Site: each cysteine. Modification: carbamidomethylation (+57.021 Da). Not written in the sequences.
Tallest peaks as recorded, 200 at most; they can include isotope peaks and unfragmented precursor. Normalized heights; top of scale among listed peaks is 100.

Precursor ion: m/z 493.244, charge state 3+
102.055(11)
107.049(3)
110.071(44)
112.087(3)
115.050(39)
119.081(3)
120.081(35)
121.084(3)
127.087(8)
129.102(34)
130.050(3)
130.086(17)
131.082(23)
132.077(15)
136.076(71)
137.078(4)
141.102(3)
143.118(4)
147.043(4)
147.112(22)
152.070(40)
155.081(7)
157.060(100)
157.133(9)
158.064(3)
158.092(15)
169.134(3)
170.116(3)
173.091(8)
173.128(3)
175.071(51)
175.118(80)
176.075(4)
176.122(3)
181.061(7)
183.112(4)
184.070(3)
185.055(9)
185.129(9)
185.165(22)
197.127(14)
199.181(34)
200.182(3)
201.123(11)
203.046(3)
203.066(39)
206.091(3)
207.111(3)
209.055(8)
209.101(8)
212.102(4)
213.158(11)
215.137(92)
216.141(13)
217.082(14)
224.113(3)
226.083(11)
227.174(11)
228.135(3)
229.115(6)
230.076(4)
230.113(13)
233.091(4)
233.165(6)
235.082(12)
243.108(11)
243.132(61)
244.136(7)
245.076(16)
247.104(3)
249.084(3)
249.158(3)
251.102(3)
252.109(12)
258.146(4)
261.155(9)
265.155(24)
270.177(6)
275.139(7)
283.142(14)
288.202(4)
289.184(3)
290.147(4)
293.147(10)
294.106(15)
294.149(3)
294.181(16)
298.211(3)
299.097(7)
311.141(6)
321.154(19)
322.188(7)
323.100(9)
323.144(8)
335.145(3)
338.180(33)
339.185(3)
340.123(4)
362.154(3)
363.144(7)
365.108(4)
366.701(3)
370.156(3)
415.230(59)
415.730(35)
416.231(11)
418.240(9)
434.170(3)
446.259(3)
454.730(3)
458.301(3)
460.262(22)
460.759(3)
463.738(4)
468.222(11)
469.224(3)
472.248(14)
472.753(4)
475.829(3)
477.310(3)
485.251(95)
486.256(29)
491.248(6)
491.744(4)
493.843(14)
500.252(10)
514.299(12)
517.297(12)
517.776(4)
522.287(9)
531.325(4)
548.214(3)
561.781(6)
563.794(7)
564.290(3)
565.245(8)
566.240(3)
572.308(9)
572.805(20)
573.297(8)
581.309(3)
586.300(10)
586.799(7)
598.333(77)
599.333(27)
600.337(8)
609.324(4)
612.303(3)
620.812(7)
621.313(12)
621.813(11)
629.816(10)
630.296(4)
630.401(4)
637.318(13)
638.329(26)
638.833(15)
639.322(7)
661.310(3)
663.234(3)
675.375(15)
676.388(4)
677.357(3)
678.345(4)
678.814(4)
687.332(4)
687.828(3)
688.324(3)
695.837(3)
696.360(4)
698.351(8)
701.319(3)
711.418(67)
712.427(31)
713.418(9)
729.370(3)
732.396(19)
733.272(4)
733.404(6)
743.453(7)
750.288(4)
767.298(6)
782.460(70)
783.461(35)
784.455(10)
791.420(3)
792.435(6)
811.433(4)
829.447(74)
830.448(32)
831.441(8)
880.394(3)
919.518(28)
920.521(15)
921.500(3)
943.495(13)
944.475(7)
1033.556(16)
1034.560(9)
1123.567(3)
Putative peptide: SDNQNHALIFYR, almost certain
Modified residues: none
Chemical formula: C65H96N20O20
Share of listed intensity explained: 48%
Precursor neutral mass: 1476.710 Da
Order not shown by the fragments: none
Labelled peaks: 175.118 y1 | 338.180 y2 | 485.251 y3 | 243.132 y3²⁺ | 598.333 y4 | 711.418 y5 | 782.460 y6 | 919.518 y7 | 460.262 y7²⁺ | 1033.556 y8 | 581.309 y9²⁺ | 638.329 y10²⁺ | 695.837 y11²⁺ | 203.066 b2 | 767.298 b7 | 880.394 b8 | 158.092 y1-NH3 | 321.154 y2-NH3 | 468.222 y3-NH3 | 572.805 y9-NH3²⁺ | 629.816 y10-NH3²⁺ | 687.332 y11-NH3²⁺ | 185.055 b2-H2O | 299.097 b3-H2O | 340.123 b6-NH3²⁺ | 750.288 b7-NH3 | 561.781 b10-H2O²⁺ | 175.071 a2 | 157.133 internal AL-CO | 185.129 internal AL | 199.181 internal LI-CO | 209.101 internal HA | 224.113 internal NH-CO | 227.174 internal LI | 230.076 internal DN | 243.108 internal NQ | 252.109 internal NH | 283.142 internal FY-CO | 298.211 internal ALI | 311.141 internal FY | 322.188 internal HAL | 323.144 internal NHA | 110.071 imm. H | 112.087 imm. R-NH3 | 120.081 imm. F | 136.076 imm. Y | 121.084 imm. F+i | 137.078 imm. Y+i | 176.075 a2+i | 176.122 y1+i | 200.182 internal LI-CO+i | 339.185 y2+i | 460.759 y7²⁺+i | 469.224 y3-NH3+i | 486.256 y3+i | 599.333 y4+i | 600.337 y4+2i | 638.833 y10²⁺+i | 687.828 y11-NH3²⁺+i | 688.324 y11-NH3²⁺+2i | 712.427 y5+i | 783.461 y6+i | 920.521 y7+i | 1034.560 y8+i

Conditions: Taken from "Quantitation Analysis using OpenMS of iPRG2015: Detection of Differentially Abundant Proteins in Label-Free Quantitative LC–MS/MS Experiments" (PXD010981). The sample was obtained from Saccharomyces cerevisiae. Conditions of this sample: strain: S288c (ATCC 204508); material: tryptic digest of whole cells with spiked-in protein digests; spike-in mixture: sample 1. Enzyme used for proteolysis: trypsin. The mass spectrometer used was Q Exactive, with HCD as the fragmentation method.